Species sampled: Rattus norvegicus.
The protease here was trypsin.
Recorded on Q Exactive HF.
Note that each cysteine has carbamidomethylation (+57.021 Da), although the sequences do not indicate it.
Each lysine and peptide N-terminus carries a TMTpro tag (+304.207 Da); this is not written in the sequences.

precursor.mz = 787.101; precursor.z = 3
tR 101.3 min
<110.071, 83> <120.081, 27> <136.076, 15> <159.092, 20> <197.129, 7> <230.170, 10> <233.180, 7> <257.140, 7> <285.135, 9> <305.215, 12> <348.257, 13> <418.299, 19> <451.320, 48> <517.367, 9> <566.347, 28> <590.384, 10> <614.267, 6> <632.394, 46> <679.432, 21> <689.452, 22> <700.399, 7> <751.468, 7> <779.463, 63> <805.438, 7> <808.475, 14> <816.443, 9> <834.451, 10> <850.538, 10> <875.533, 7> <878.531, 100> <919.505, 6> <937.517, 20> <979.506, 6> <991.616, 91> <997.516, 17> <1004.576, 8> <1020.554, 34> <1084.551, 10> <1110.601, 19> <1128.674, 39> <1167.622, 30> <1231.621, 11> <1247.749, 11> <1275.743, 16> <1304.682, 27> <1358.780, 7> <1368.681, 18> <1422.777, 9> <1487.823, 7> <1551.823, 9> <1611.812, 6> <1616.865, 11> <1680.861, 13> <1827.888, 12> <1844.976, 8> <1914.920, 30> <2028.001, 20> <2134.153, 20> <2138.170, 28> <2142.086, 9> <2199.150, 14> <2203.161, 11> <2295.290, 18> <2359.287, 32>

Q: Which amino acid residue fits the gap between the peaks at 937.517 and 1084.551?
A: Spacing 147.034 -> methionine (M) with oxidation, residue mass 147.035.

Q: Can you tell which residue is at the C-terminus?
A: K = lysine.

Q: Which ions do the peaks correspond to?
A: 451.320 y1 +K | 566.347 y2 +D | 679.432 y3 +I | 808.475 y4 +E | 937.517 y5 +E | 1084.551 y6 +M(+15.99) | 1231.621 y7 +F | 1368.681 y8 +H | 418.299 b1 +L | 517.367 b2 +V | 632.394 b3 +D | 779.463 b4 +F | 878.531 b5 +V | 991.616 b6 +I | 1128.674 b7 +H | 1275.743 b8 +F | 1422.777 b9 +M(+15.99) | 1551.823 b10 +E | 1680.861 b11 +E | 919.505 y5-H2O | 1020.554 y6-CH4SO | 1167.622 y7-CH4SO | 1304.682 y8-CH4SO | 1358.780 b9-CH4SO | 1487.823 b10-CH4SO | 1616.865 b11-CH4SO | 1844.976 b13-CH4SO | 751.468 a4 | 850.538 a5 | 1247.749 a8 | 2359.287 parent | 257.140 internal HF-CO | 285.135 internal HF | 110.071 immonium H | 120.081 immonium F | 305.215 cleaved tag

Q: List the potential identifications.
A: LVDFVIHFM(+15.99)EEIDK
Probability correct: 0.99
Lower-ranked matches: none found

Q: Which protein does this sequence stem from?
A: Actin related protein 2/3 complex, subunit 4 (Arpc4, A0ABZ3NNN1), residues 176 to 189.